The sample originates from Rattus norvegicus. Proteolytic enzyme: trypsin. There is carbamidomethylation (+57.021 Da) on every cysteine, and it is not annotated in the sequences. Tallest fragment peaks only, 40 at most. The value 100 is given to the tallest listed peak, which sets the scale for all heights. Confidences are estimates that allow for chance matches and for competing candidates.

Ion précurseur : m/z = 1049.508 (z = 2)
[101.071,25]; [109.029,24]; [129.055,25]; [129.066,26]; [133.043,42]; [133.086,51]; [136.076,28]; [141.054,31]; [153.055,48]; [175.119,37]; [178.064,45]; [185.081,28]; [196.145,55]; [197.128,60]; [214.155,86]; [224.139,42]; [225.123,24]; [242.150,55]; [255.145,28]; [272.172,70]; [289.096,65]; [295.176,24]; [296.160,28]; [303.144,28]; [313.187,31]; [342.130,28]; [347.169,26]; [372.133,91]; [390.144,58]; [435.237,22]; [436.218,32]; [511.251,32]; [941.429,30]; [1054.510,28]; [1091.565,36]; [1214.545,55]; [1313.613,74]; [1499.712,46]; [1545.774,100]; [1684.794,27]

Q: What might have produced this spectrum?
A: QLATGGASVVCLMNNFYPR - 0.90

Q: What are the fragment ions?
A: 214.155 (a2), 1313.613 (y10), 272.172 (y2), 242.150 (b2), 1214.545 (y9), 1499.712 (y12), 224.139 (b2-H2O), 133.043 (C(cam) immonium), 175.119 (y1), 511.251 (b6-NH3), 313.187 (b3), 941.429 (y7), 296.160 (b3-NH3), 136.076 (Y immonium), 255.145 (y2-NH3), 1054.510 (y8), 1684.794 (y15), 129.066 (internal GA), 101.071 (a1), 295.176 (b3-H2O), 225.123 (b2-NH3), 435.237 (y3)

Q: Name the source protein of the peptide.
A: Ig kappa chain C region, B allele (P01835), residues 16 to 34; the same sequence is also encoded elsewhere (other genes: 3).

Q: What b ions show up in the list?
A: b2 and b3.